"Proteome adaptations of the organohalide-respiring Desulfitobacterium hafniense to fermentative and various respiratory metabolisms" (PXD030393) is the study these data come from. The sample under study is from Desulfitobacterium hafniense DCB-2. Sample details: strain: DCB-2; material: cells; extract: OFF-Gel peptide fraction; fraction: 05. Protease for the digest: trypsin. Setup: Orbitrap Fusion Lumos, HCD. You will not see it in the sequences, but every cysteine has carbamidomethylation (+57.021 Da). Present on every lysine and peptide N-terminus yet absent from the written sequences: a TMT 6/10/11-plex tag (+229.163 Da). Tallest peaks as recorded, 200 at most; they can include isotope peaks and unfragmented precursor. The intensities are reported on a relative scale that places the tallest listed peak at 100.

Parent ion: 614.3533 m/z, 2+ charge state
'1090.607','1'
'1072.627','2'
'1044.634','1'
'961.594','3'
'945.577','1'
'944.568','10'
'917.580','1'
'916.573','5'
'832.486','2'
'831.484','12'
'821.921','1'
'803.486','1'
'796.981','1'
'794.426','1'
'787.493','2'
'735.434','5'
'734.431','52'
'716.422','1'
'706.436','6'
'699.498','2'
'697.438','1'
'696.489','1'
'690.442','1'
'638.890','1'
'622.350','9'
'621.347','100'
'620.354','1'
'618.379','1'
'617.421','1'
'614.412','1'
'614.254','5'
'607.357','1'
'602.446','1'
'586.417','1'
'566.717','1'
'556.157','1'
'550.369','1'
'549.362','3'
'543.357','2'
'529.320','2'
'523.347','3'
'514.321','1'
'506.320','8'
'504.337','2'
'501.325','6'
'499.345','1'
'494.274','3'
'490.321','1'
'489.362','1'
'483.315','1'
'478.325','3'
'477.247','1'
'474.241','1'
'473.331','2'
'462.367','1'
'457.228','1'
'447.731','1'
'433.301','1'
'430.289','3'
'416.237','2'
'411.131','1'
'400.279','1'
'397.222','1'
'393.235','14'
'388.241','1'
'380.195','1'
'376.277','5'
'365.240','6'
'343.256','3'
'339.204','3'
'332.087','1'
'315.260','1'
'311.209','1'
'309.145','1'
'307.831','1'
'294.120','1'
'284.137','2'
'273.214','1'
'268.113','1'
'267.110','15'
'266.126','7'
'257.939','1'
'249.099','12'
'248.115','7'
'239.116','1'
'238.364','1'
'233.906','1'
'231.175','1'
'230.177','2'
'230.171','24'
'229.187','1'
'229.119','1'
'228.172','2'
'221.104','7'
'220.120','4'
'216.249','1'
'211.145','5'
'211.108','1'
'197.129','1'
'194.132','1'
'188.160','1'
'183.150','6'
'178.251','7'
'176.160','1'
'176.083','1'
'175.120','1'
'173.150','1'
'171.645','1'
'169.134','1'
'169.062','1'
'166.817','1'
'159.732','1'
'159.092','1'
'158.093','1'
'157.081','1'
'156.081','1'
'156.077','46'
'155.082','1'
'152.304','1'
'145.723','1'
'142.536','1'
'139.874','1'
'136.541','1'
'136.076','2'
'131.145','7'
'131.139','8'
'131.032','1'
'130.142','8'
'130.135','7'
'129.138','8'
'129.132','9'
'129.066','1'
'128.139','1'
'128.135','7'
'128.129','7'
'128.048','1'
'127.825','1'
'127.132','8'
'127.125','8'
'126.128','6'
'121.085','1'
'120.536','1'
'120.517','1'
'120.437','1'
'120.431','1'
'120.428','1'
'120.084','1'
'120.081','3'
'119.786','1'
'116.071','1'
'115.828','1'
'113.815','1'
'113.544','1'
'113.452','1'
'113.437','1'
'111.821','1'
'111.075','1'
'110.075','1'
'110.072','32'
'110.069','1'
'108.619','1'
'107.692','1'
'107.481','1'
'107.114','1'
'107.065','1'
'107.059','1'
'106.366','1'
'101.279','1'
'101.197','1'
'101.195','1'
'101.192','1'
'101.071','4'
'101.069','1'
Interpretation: YLDLPLQH (prob. 0.99)
PTMs: only the fixed ones; Theoretical neutral mass: 1226.6862 Da; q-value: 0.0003; Observed mass: 1226.692 Da; Residues the ladder does not order: none
Fragment assignments: y1 at 156.077; y2 at 284.137; y3 at 397.222; y4 at 494.274; y5 at 607.357; b1 at 393.235; b2 at 506.320; b3 at 621.347; b4 at 734.431; b5 at 831.484; b6 at 944.568; b7 at 1072.627; y2-H2O at 266.126; y2-NH3 at 267.110; y3-NH3 at 380.195; y4-NH3 at 477.247; b4-H2O at 716.422; a1 at 365.240; a2 at 478.325; a4 at 706.436; a5 at 803.486; a6 at 916.573; a7 at 1044.634; int LP-CO at 183.150; int LP at 211.145; int LD at 229.119; int PLQ at 339.204; Q immonium at 101.071; H immonium at 110.072; Y immonium at 136.076; intact tag at 230.171; tag reporter at 126.128; tag reporter at 127.125; tag reporter at 127.132; tag reporter at 128.129; tag reporter at 128.135; tag reporter at 128.139; tag reporter at 129.132; tag reporter at 129.138; tag reporter at 130.135; tag reporter at 130.142; tag reporter at 131.139; tag reporter at 131.145; H immonium isotope at 111.075; y1 isotope at 157.081; intact tag isotope at 231.175; y2-NH3 isotope at 268.113; b3 isotope at 622.350; b4 isotope at 735.434; b5 isotope at 832.486; a6 isotope at 917.580; b6 isotope at 945.577